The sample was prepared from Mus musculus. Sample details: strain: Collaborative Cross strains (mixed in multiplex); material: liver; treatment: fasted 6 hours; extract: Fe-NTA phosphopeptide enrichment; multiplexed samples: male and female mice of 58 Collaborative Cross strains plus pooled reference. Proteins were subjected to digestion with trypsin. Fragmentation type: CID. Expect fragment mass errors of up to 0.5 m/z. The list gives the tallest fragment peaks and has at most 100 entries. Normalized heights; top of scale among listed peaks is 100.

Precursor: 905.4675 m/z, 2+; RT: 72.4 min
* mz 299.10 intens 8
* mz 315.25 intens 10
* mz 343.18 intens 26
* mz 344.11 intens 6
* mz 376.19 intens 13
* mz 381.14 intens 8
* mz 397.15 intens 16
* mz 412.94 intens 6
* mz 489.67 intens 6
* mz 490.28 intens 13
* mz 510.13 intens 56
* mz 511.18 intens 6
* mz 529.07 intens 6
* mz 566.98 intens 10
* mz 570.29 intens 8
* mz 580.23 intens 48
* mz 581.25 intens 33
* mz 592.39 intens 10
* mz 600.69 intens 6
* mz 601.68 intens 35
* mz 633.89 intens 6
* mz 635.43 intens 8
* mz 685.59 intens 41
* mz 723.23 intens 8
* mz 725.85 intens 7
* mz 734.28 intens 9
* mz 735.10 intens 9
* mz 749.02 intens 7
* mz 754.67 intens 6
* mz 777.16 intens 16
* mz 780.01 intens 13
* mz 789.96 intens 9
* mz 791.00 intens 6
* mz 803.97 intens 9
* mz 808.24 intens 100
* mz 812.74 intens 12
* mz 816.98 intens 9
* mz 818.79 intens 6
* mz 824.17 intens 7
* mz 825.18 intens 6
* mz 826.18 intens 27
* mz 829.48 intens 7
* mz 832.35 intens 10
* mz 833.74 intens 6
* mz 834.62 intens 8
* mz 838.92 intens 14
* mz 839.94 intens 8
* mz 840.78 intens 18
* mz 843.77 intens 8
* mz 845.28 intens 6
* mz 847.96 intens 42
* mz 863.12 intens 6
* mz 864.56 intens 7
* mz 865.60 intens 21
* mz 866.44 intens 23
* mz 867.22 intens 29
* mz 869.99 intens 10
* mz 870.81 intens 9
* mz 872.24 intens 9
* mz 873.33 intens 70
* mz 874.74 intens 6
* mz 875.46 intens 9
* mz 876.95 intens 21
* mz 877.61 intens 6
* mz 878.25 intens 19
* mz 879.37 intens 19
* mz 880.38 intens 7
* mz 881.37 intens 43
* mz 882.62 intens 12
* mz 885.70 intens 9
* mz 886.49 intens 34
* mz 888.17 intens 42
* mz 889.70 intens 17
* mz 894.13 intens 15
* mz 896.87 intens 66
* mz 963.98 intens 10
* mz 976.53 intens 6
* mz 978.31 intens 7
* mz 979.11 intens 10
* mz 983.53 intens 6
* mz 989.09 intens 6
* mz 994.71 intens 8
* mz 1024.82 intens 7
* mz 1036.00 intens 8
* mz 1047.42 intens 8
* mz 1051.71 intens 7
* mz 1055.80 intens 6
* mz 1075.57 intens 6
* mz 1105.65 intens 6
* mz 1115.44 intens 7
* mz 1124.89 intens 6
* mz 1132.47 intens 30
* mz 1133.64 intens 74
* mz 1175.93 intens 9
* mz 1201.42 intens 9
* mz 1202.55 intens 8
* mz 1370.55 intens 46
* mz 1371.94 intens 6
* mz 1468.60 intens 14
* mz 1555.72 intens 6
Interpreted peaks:
315.25 → a1
343.18 → b1
376.19 → y1
489.67 → y7^2
566.98 → y9^2
580.23 → b4-H3PO4
592.39 → y3
685.59 → y12-H3PO4^2 or y11^2
723.23 → y4
734.28 → b6-H3PO4 or y12^2
832.35 → b6
881.37 → y6
896.87 → precursor-H2O^2
978.31 → y7
1115.44 → y9-NH3
1132.47 → y9
1201.42 → y10-H3PO4
1202.55 → y10-H3PO4+i
1370.55 → y11
Call: (+229.16)-LPAS(+79.97)PGPGTMSEK(+229.16) - 0.99
PTMs: a TMT 6/10/11-plex tag on the N-terminus, phosphorylation on S4 and a TMT 6/10/11-plex tag on K13
Share of listed intensity explained: 25%
Protein's organism: Mus musculus
Precursor neutral mass: 1808.920 Da
Residues whose order the peaks leave open: A3-S4, P5-G6, G8-T9, S11-E12